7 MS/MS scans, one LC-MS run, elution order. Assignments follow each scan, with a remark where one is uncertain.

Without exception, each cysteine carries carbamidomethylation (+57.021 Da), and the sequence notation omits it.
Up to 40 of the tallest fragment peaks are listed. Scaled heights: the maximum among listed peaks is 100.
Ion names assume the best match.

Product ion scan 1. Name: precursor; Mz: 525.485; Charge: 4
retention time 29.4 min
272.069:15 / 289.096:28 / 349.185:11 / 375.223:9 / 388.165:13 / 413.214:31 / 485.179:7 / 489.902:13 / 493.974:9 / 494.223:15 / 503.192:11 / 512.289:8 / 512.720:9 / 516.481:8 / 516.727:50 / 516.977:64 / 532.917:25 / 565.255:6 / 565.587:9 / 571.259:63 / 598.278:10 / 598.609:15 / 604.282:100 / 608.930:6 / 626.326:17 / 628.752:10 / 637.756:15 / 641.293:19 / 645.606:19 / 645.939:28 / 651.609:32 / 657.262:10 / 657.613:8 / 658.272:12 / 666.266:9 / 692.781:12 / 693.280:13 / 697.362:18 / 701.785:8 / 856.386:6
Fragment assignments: y3 (375.223), y5 (626.326), y6 (697.362), y6(2+) (349.185), y8(2+) (413.214), y13(3+) (489.902), y14(3+) (532.917), y15(2+) (856.386), y15(3+) (571.259), y16(3+) (604.282), b2 (289.096), b3 (388.165), b4 (503.192), b10(2+) (637.756), b11(2+) (666.266), b12(2+) (701.785), b17(3+) (651.609), b2-NH3 (272.069), b4-H2O (485.179), b10-H2O(2+) (628.752), b11-H2O(2+) (657.262), b12-H2O(2+) (692.781), b12-H2O(2+) M+1 (693.280)
Leading candidate: CQVDENERQN[Deamidated]GAANHVEK
Reliability: 0.80
Alternative assignments: CQVDEN[Deamidated]ERQNGAANHVEK (prob. 0.10)
The peaks do not settle the modification site.
Organism: Mus musculus
Neutral mass: 2097.911 Da

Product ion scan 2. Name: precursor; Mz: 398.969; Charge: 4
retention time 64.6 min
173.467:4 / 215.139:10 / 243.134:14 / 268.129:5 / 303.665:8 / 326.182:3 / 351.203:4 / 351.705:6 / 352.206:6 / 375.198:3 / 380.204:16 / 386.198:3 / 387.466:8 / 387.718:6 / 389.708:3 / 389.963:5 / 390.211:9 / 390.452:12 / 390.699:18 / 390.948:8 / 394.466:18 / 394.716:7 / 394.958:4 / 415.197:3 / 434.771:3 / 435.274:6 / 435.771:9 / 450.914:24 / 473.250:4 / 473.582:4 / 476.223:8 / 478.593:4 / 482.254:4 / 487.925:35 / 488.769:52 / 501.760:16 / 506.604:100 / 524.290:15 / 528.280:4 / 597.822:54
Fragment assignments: y9(2+) (488.769), y9(3+) (326.182), y10(2+) (524.290), y11(2+) (597.822), y13(3+) (450.914), b2 (243.134), b5-H2O (528.280), a2 (215.139), parent-H2O(4+) (394.466), parent-NH3(4+) (394.716)
Leading candidate: LT[Formyl]GVFAPRPSTGPHK
Reliability: 0.30
Alternative assignments: [Formyl]-LTGVFAPRPSTGPHK (prob. 0.05)
The peaks do not settle the modification site.
Neutral mass: 1591.847 Da

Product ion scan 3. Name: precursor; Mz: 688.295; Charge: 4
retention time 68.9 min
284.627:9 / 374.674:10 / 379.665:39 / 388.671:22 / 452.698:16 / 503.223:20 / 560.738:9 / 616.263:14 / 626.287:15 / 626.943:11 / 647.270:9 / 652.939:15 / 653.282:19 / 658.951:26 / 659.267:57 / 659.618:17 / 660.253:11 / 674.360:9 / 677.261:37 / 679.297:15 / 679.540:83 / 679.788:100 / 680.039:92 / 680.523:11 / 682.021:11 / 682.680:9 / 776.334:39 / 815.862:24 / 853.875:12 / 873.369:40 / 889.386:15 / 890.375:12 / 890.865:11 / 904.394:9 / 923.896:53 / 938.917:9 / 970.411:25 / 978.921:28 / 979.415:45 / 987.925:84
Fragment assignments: y13(2+) (815.862), y14(2+) (873.369), y15(2+) (923.896), y15(3+) (616.263), y16(2+) (987.925), y16(3+) (658.951), b6 (677.261), b7 (776.334), b7(2+) (388.671), b8 (904.394), b8(2+) (452.698), b9(2+) (503.223), b10(2+) (560.738), y16-H2O(2+) (978.921), y16-NH3(2+) (979.415), b7-H2O(2+) (379.665)
Leading candidate: RSADCSVQTDDEDN[Deamidated]ADWEQPVRR
Reliability: 0.40
Alternative assignments: RSADCSVQTDDEDNADWEQ[Deamidated]PVRR (prob. 0.10)
The peaks do not settle the modification site.
Neutral mass: 2749.151 Da

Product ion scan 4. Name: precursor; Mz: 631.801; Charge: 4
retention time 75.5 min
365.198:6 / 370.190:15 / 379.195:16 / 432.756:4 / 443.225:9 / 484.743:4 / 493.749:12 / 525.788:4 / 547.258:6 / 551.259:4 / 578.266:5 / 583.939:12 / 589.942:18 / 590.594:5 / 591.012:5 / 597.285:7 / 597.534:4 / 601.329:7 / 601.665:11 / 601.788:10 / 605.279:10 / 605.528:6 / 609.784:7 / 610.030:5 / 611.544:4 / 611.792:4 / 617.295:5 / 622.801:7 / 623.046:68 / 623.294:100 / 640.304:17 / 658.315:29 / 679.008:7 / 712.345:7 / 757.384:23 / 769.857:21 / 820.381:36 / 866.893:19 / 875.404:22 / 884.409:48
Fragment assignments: y7(2+) (432.756), y9(2+) (525.788), y12(2+) (712.345), y13(2+) (769.857), y14(2+) (820.381), y14(3+) (547.258), y15(2+) (884.409), y15(3+) (589.942), b6 (658.315), b7 (757.384), b7(2+) (379.195), b8(2+) (443.225), b9(2+) (493.749), b10(2+) (551.259), y15-H2O(2+) (875.404), b6-H2O (640.304), b7-H2O(2+) (370.190), b9-H2O(2+) (484.743)
Leading candidate: RIADSS[Formyl]VQTDDEEGEGRYLVTR
Reliability: 0.20
Alternative assignments: RIADS[Formyl]SVQTDDEEGEGRYLVTR (prob. 0.20)
The peaks do not settle the modification site.
Neutral mass: 2523.175 Da

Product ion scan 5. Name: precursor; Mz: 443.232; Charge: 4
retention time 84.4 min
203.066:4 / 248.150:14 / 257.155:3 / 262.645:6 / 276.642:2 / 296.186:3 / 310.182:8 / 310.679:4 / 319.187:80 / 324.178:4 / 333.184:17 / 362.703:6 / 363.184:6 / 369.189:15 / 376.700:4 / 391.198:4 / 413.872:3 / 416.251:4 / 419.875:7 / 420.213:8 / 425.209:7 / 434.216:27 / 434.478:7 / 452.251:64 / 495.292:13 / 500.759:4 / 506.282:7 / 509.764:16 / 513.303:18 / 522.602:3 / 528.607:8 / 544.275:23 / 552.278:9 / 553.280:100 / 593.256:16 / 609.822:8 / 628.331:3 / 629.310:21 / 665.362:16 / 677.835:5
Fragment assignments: y4 (416.251), y5 (513.303), y5(2+) (257.155), y6 (628.331), y8(2+) (452.251), y9(2+) (509.764), y10(2+) (553.280), y10(3+) (369.189), y11(2+) (609.822), y14(3+) (528.607), b5 (552.278), b5(2+) (276.642), b6 (665.362), b6(2+) (333.184), b7(2+) (376.700), b8(2+) (434.216), b11(2+) (629.310), b11(3+) (419.875), b12(2+) (677.835), y5-H2O (495.292), y5-H2O(2+) (248.150), y9-H2O(2+) (500.759), y10-H2O(2+) (544.275), b6-H2O(2+) (324.178), b8-H2O(2+) (425.209), internal SD (203.066), internal DFK (391.198), b11(3+) M+1 (420.213)
Leading candidate: SVHS[Formyl]LISDFKDPPTAK
Reliability: 0.45
Alternative assignments: S[Formyl]VHSLISDFKDPPTAK (prob. 0.45)
The peaks do not settle the modification site.
Organism: Mus musculus
Neutral mass: 1768.899 Da

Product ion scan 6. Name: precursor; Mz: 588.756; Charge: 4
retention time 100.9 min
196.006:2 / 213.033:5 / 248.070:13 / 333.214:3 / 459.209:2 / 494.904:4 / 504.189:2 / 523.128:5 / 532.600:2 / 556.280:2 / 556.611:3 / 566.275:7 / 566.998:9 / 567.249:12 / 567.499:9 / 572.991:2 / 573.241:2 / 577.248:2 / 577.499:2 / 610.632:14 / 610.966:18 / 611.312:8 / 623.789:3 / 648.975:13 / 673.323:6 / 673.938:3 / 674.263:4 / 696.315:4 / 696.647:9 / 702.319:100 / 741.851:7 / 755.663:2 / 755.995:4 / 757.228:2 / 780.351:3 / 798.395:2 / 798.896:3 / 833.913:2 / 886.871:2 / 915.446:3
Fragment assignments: y3 (333.214), y6 (780.351), y7(2+) (459.209), y9(2+) (566.275), y10(2+) (623.789), y11(2+) (673.323), y12(2+) (741.851), y12(3+) (494.904), y13(2+) (798.395), y13(3+) (532.600), y14(2+) (833.913), y14(3+) (556.280), y15(2+) (915.446), y15(3+) (610.632), y16(3+) (648.975), y17(3+) (702.319), y18(3+) (755.663), y18(4+) (566.998), b2 (248.070), b4 (523.128), b6 (757.228), b8(2+) (504.189), b16(3+) (673.938), y14(3+) M+1 (556.611), y18(4+) M+1 (567.249), y18(4+) M+2 (567.499), y15(3+) M+1 (610.966), y18(3+) M+1 (755.995), y13(2+) M+1 (798.896)
Leading candidate: SCCDYALHVDITHW[Dioxidation]NDSVK
Reliability: 0.80
Neutral mass: 2350.995 Da

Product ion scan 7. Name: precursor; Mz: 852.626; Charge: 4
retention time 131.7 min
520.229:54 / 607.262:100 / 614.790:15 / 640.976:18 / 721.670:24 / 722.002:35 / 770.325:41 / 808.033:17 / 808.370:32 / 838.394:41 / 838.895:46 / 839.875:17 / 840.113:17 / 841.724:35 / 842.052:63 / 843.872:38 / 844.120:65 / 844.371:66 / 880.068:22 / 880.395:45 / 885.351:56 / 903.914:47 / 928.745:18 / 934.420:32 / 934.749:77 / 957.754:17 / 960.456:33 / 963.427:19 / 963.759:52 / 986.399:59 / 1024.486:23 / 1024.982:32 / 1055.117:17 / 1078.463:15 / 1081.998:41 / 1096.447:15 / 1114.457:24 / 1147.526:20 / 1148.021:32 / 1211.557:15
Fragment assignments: y4 (520.229), y5 (607.262), y6 (770.325), y7 (885.351), y8 (986.399), y9 (1114.457), b11(2+) (614.790), b15(2+) (838.394), b16(2+) (903.914), b17(2+) (960.456), b18(2+) (1024.486), b19(2+) (1081.998), b19(3+) (721.670), b20(2+) (1147.526), b21(2+) (1211.557), b21(3+) (808.033), b22(3+) (841.724), b23(3+) (880.068), b24(3+) (934.420), b25(3+) (963.427), b28(3+) (1078.463), y9-H2O (1096.447), b19(3+) M+1 (722.002), b21(3+) M+1 (808.370), b15(2+) M+1 (838.895), b22(3+) M+1 (842.052), b23(3+) M+1 (880.395), b24(3+) M+1 (934.749), b25(3+) M+1 (963.759), b18(2+) M+1 (1024.982), b20(2+) M+1 (1148.021)
Leading candidate: RVSQGHN[Deamidated]GDLYFSNVMLQDMQTDYSCNAR
Reliability: 0.85
Backbone bonds with an ion: 13 of 28
Organism: Mus musculus
Neutral mass: 3406.475 Da

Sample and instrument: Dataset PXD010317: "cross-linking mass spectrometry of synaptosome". The material is from Mus musculus. Recorded for this sample: run type: fraction series; strain: C57BL/6; material: hippocampus; extract: synaptosome fraction; treatment: DSSO cross-linking; fraction: SCX fraction 18. Protein digestion was performed with trypsin. Fragmentation was carried out by CID, with LTQ Orbitrap Elite as the instrument.